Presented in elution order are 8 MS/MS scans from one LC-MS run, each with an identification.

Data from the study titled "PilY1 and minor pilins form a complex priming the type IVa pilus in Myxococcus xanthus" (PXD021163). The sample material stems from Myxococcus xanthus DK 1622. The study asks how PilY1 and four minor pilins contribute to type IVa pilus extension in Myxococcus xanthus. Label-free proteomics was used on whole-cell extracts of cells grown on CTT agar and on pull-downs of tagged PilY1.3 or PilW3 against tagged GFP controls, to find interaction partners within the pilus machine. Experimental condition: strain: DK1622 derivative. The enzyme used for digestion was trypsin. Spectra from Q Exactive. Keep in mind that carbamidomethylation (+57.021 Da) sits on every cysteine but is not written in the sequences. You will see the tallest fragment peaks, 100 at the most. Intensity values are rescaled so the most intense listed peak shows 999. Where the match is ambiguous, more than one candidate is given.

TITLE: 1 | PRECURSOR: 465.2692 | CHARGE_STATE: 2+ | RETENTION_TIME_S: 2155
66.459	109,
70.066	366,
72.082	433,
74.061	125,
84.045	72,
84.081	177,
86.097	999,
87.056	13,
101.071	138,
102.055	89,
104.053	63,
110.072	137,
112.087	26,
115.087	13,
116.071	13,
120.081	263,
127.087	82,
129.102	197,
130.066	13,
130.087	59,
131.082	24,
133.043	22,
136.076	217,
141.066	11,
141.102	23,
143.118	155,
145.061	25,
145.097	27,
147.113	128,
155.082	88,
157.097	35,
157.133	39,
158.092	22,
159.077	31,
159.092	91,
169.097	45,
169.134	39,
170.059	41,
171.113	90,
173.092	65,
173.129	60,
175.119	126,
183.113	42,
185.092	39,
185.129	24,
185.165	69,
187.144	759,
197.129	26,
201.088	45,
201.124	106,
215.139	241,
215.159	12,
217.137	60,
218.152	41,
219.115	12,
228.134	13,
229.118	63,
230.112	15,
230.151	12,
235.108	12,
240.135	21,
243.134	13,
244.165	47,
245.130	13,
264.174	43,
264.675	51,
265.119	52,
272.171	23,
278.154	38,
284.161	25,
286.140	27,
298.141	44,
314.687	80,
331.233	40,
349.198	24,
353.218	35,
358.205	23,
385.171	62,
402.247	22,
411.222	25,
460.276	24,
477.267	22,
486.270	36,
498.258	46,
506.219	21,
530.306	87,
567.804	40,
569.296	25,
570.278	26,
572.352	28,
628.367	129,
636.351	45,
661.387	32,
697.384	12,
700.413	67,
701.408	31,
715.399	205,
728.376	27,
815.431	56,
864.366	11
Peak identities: y_1 +K = 147.113; y_2 +A = 218.152; y_3 +L = 331.233; y_4 +E = 460.276; y_6 +PA = 628.367; y_6(2+) = 314.687; y_7 +S = 715.399; y_7(2+) = 358.205; b_2 +TL = 215.139; y_1-18 = 129.102; y_1-17 = 130.087; y_2-17 = 201.124; y_7-18 = 697.384; y_7-18(2+) = 349.198; b_2-18 = 197.129; b_3-18 = 284.161; a_1 = 74.061; a_2 = 187.144; PA-28 internal = 141.102; SP-28 internal = 157.097; LA-28 internal = 157.133; PA internal = 169.097; AE-28 internal = 173.092; SP internal = 185.092; LA internal = 185.129; AE internal = 201.088; EL internal = 243.134; PAE internal = 298.141; SPAE internal = 385.171; PAEL internal = 411.222; imm. P = 70.066; imm. E-18 = 84.045; imm. K-17 = 84.081; imm. L/I = 86.097; imm. E = 102.055
Likeliest peptide: TLSPAELAK (confidence 99%)
Organism: Myxococcus xanthus | Residues the ladder does not order: T1-L2, P4-A5

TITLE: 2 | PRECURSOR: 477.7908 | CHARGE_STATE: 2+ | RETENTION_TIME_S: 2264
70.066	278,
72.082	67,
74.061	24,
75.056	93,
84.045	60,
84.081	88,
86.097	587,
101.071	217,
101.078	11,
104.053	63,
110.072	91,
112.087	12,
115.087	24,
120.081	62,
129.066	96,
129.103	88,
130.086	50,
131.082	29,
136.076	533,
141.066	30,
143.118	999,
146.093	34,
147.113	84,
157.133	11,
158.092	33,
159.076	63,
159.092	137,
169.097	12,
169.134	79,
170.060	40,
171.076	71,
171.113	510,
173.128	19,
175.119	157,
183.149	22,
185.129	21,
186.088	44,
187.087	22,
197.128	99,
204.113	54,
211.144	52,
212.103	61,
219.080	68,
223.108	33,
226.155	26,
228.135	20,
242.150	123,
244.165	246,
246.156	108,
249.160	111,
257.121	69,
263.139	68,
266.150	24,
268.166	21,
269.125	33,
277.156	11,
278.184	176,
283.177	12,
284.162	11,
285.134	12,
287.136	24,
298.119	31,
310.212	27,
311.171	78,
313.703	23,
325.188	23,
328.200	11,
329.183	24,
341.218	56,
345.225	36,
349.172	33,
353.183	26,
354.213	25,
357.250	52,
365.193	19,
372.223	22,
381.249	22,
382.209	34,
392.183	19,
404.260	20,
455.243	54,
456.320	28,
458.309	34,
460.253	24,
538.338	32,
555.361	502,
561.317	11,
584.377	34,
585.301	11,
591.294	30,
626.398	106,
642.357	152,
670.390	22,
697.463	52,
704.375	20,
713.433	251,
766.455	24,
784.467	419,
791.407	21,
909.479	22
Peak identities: y_1 +R = 175.119; y_2 +A = 246.156; y_3 +V = 345.225; y_4 +L = 458.309; y_5 +P = 555.361; y_5(2+) = 278.184; y_6 +A = 626.398; y_6(2+) = 313.703; y_7 +S = 713.433; y_8 +A = 784.467; b_2 +GI = 171.113; b_3 +A = 242.150; b_4 +S = 329.183; y_1-17 = 158.092; y_3-17 = 328.200; y_5-17 = 538.338; y_8-18 = 766.455; b_4-18 = 311.171; b_5-18 = 382.209; a_2 = 143.118; AS-28 internal = 131.082; AS-18 internal = 141.066; IA-28 internal = 157.133; AS internal = 159.076; AP internal = 169.097; PL-28 internal = 183.149; IA internal = 185.129; PL internal = 211.144; PLV internal = 310.212; APLV internal = 381.249; imm. P = 70.066; imm. V = 72.082; imm. L/I = 86.097; imm. R-17 = 112.087
Likeliest peptide: GIASAPLVAR (confidence 99%)
Organism: Myxococcus xanthus | Residues the ladder does not order: G1-I2

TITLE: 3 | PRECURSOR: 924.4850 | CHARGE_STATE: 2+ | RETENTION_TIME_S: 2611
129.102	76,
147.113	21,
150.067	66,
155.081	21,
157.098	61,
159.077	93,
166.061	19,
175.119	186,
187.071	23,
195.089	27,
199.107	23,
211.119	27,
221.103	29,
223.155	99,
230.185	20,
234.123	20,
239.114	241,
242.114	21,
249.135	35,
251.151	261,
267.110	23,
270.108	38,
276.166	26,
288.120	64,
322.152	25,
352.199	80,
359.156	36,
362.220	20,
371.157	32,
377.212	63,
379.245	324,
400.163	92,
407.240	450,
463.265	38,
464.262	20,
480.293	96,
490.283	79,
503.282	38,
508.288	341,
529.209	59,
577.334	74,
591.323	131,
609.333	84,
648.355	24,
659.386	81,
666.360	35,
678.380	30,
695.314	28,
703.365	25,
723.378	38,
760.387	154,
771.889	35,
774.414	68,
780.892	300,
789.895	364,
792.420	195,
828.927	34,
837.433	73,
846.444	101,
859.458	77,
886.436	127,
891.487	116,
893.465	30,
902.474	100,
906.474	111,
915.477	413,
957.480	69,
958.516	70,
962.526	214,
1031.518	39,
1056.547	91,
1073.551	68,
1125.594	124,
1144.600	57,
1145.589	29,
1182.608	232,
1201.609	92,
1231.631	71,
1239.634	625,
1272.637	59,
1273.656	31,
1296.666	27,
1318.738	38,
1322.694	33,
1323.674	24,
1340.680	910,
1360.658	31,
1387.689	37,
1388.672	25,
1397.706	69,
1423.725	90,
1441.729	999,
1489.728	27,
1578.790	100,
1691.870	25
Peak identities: y_1 +R = 175.119; y_2 +T = 276.166; y_3 +T = 377.212; y_5 +SL = 577.334; y_6 +T = 678.380; y_7 +N = 792.420; y_8 +V = 891.487; y_9 +A = 962.526; y_10 +Y = 1125.594; y_11 +G = 1182.608; y_12 +G = 1239.634; y_13 +T = 1340.680; y_14 +T = 1441.729; y_15 +H = 1578.790; y_15(2+) = 789.895; y_16 +L = 1691.870; y_16(2+) = 846.444; b_2 +GV = 157.098; b_4 +LH = 407.240; b_5 +T = 508.288; b_6 +T = 609.333; b_7 +G = 666.360; b_8 +G = 723.378; b_9 +Y = 886.436; b_10 +A = 957.480; b_11 +V = 1056.547; b_17(2+) = 837.433; y_7-18 = 774.414; y_14-18 = 1423.725; y_15-18(2+) = 780.892; b_5-18 = 490.283; b_6-18 = 591.323; b_7-18 = 648.355; a_2 = 129.102; a_4 = 379.245; a_5 = 480.293; precursor-18(2+) = 915.477; TG internal = 159.077; HT-28 internal = 211.119; HT-18 internal = 221.103; LH-28 internal = 223.155; HT internal = 239.114; LH internal = 251.151; LHT internal = 352.199
Likeliest peptide: GVLHTTGGYAVNTSLTTR (confidence 99%)
Organism: Myxococcus xanthus | Residues the ladder does not order: G1-V2, S14-L15

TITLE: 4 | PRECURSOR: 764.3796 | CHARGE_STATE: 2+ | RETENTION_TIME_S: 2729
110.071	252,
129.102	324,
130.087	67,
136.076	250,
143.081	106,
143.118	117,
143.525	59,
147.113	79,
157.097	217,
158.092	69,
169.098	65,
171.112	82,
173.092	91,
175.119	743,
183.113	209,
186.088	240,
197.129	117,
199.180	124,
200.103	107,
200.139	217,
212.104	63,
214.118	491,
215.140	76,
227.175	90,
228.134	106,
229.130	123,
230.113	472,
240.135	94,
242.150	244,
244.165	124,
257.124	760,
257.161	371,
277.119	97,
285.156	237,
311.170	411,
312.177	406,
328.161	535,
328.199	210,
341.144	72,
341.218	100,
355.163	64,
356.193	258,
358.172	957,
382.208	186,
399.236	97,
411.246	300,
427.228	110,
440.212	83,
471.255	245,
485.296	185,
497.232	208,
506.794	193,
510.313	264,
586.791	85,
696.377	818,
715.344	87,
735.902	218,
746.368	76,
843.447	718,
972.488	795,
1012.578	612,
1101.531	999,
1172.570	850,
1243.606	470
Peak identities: y_1 +R = 175.119; y_2 +H = 312.177; y_3 +V = 411.246; y_4 +V = 510.313; y_6 +GE = 696.377; y_7 +F = 843.447; y_8 +E = 972.488; y_9 +E = 1101.531; y_10 +A = 1172.570; y_10(2+) = 586.791; y_11 +A = 1243.606; b_2 +VG = 157.097; b_3 +G = 214.118; b_4 +A = 285.156; b_5 +A = 356.193; b_6 +A = 427.228; y_1-17 = 158.092; a_2 = 129.102; a_4 = 257.161; a_5 = 328.199; a_6 = 399.236; AA internal = 143.081; GGA internal = 186.088; GAA internal = 200.103; GGAA internal = 257.124; EF internal = 277.119; imm. H = 110.071
Likeliest peptide: VGGAAAEEFGEVVHR (confidence 99%)
Organism: Myxococcus xanthus | Residues the ladder does not order: V1-G2, G10-E11

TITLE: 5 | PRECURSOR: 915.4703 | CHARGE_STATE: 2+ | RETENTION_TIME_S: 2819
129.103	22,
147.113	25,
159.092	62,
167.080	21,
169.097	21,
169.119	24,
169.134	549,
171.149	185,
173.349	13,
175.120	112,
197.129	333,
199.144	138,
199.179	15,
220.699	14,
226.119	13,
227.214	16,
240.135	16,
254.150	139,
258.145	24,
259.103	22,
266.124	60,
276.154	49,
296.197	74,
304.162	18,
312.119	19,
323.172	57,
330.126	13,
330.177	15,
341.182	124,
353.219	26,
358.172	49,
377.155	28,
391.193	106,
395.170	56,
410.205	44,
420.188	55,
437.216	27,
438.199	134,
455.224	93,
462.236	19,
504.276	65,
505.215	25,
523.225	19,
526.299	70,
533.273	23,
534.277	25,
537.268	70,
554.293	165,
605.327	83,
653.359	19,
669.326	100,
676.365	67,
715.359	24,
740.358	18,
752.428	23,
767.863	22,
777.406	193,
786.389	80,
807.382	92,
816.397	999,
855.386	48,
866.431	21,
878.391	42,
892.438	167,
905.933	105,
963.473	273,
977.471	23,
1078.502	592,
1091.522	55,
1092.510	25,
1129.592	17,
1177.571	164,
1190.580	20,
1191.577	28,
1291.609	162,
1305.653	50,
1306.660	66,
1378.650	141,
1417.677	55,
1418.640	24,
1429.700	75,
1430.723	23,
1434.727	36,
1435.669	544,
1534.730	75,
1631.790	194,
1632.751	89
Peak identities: y_1 +R = 175.120; y_2 +E = 304.162; y_3 +S = 391.193; y_4 +L = 504.276; y_5 +T = 605.327; y_6 +A = 676.365; y_7 +T = 777.406; y_8 +D = 892.438; y_9 +A = 963.473; y_10 +D = 1078.502; y_11 +V = 1177.571; y_12 +N = 1291.609; y_13 +S = 1378.650; y_14 +G = 1435.669; y_15 +V = 1534.730; y_15(2+) = 767.863; y_16 +P = 1631.790; y_16(2+) = 816.397; b_2 +VV = 199.144; b_3 +P = 296.197; b_7 = 653.359; b_8 +V = 752.428; y_14-17 = 1418.640; y_16-18(2+) = 807.382; a_2 = 171.149; VP-28 internal = 169.134; VP internal = 197.129; PVG internal = 254.150; GSN internal = 259.103; PVGS internal = 341.182; VPVG internal = 353.219; VGSN internal = 358.172; PVGSN internal = 455.224; PVGSNV internal = 554.293
Likeliest peptide: VVPVGSNVDADTATLSER (confidence 99%)
Organism: Myxococcus xanthus | Residues the ladder does not order: none

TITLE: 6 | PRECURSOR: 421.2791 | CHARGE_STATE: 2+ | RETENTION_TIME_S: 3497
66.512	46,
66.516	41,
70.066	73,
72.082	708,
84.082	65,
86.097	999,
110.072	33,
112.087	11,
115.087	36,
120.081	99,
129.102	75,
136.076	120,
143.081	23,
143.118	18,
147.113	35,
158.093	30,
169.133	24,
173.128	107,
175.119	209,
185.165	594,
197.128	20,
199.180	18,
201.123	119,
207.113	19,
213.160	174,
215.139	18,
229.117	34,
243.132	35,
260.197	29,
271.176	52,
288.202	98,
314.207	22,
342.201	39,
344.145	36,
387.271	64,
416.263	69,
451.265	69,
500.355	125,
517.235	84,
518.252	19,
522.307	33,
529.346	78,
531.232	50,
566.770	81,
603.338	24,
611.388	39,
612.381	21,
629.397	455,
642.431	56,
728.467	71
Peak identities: y_1 +R = 175.119; y_2 +L = 288.202; y_3 +V = 387.271; y_4 +L = 500.355; y_5 +E = 629.397; y_6 +V = 728.467; b_2 +LV = 213.160; b_3 +E = 342.201; y_1-17 = 158.093; y_2-17 = 271.176; y_5-18 = 611.388; a_2 = 185.165; a_3 = 314.207; VE-28 internal = 201.123; EL-28 internal = 215.139; VE internal = 229.117; EL internal = 243.132; imm. V = 72.082; imm. L/I = 86.097; imm. R-17 = 112.087
Likeliest peptide: LVELVLR (confidence 99%)
Organism: Myxococcus xanthus | Residues the ladder does not order: none

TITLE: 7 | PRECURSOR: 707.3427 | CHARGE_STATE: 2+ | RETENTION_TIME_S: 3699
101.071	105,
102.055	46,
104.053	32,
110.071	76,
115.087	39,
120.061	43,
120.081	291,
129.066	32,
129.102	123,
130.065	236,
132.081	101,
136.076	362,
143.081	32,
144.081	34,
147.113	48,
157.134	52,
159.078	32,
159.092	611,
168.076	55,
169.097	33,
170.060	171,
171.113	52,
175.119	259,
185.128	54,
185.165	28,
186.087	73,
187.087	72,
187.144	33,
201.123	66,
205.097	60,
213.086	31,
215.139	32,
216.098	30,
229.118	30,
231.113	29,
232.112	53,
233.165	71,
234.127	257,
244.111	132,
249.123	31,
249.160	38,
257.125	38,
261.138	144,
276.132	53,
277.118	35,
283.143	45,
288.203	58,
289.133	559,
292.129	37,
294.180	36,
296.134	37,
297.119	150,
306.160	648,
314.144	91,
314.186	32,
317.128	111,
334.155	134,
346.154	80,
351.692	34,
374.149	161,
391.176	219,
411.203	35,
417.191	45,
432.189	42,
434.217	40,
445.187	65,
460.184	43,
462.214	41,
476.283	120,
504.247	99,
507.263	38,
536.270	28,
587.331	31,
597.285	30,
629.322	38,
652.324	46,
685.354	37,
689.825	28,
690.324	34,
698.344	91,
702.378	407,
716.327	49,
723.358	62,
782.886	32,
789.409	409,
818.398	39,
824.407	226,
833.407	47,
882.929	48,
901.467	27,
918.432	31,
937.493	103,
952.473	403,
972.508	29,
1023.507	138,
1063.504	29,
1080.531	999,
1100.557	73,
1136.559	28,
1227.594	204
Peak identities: y_1 +R = 175.119; y_2 +I = 288.203; y_4 +ST = 476.283; y_6 +PE = 702.378; y_6(2+) = 351.692; y_7 +S = 789.409; y_8 +Y = 952.473; y_9 +A = 1023.507; y_10 +G = 1080.531; y_11 +F = 1227.594; b_2 +WF = 334.155; b_3 +G = 391.176; b_4 +A = 462.214; y_6-17 = 685.354; y_10-17 = 1063.504; a_2 = 306.160; a_4 = 434.217; precursor-18(2+) = 698.344; GA-28 internal = 101.071; GA internal = 129.066; TI-28 internal = 187.144; FG internal = 205.097; TI internal = 215.139; FGA internal = 276.132; GAY internal = 292.129; imm. E = 102.055; imm. F = 120.081; imm. Y = 136.076; imm. W = 159.092
Likeliest peptide: WFGAYSPESTIR (confidence 99%)
Organism: Myxococcus xanthus | Residues the ladder does not order: P7-E8, S9-T10

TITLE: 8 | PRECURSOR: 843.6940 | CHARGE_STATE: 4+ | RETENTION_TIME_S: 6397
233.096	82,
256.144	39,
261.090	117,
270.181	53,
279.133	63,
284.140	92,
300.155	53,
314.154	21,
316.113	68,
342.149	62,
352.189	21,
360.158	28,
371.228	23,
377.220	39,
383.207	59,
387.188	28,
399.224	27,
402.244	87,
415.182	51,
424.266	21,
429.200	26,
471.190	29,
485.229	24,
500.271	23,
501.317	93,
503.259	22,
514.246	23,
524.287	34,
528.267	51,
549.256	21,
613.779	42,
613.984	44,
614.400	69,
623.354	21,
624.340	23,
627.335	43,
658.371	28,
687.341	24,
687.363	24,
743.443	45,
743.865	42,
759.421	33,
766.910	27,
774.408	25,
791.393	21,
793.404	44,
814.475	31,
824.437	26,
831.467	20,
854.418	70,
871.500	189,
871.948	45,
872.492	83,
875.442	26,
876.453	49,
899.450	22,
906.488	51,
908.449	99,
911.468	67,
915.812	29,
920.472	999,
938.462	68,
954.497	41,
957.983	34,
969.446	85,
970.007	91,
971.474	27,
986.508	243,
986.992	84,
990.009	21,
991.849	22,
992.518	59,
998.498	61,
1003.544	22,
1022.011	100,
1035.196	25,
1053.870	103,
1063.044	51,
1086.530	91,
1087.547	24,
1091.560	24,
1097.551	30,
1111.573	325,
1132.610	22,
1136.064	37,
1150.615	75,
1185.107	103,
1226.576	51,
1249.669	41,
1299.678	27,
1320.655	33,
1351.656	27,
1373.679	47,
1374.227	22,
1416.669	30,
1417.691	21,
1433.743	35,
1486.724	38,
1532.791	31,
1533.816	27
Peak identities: y_3 +LNR = 402.244; y_4 +V = 501.317; y_5 +L = 614.400; y_6 +E = 743.443; y_7 +A = 814.475; y_8 +G = 871.500; y_13 = 1416.669; y_16(2+) +GIR = 871.948; y_17(2+) +P = 920.472; y_17(3+) = 613.984; y_18(2+) +V = 970.007; y_19(2+) +W = 1063.044; y_20(2+) +P = 1111.573; y_21(2+) +F = 1185.107; y_23(2+) +TK = 1299.678; y_24(3+) +F = 915.812; y_26(3+) +EV = 991.849; y_28(3+) +GE = 1053.870; y_29(3+) +L = 1091.560; b_3 +VLG = 270.181; b_4 +E = 399.224; b_5 +E = 528.267; b_6 +V = 627.335; b_7 +F = 774.408; b_8 +T = 875.442; b_9 +K = 1003.544; b_10 +F = 1150.615; b_11(2+) +P = 624.340; b_12 +W = 1433.743; b_13(2+) +V = 766.910; y_17-18(2+) = 911.468; b_10-18 = 1132.610; a_4 = 371.228; a_5 = 500.271; PW-28 internal = 256.144; PW internal = 284.140; LGE internal = 300.155; GEE internal = 316.113; FTK internal = 377.220; PWV internal = 383.207; GEEV internal = 415.182; PGIR internal = 424.266; LGEE internal = 429.200; FTKF internal = 524.287
Likeliest peptide: VLGEEVFTKFPWVPGIRPMSDDGAELVLNR (confidence 99%)
Organism: Myxococcus xanthus | Residues the ladder does not order: G15-R17, P18-D22, L28-R30